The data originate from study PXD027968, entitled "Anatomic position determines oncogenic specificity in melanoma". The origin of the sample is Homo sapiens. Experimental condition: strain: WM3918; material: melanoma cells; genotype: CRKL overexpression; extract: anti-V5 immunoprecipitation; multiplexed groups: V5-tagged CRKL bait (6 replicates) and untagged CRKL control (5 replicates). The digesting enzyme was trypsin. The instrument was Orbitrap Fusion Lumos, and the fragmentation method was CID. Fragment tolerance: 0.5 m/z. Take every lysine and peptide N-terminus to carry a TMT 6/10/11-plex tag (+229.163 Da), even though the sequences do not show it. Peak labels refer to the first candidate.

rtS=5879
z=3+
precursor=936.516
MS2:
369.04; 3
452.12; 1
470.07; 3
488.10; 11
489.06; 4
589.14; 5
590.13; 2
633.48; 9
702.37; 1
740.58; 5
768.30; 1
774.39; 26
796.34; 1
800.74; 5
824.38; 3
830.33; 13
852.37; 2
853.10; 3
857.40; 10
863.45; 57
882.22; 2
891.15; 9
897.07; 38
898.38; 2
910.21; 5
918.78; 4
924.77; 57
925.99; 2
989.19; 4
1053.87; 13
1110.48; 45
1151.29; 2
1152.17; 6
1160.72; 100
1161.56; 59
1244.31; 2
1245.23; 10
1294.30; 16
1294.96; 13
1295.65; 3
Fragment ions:
- 470.07: y5-H2O
- 488.10: y5
- 489.06: y5 iso1
- 589.14: y6
- 590.13: y6 iso1
- 633.48: b7++
- 910.21: b12++
- 1053.87: b15++
- 1110.48: b16++
- 1160.72: b17++
- 1294.30: b20++
Candidate: TFTVTEKPEVIDASELTPAVTT, probability 90%
Elemental formula: C120[13C]8H209N25[15N]2O42
Monoisotopic mass: 2806.5258 Da
Bonds covered: 6 of 21
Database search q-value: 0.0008
Protein: Immunoglobulin G-binding protein G (spg, P06654)
Location: 277-298
Precursor neutral mass: 2806.526 Da
Specificity: one end was not made by the enzyme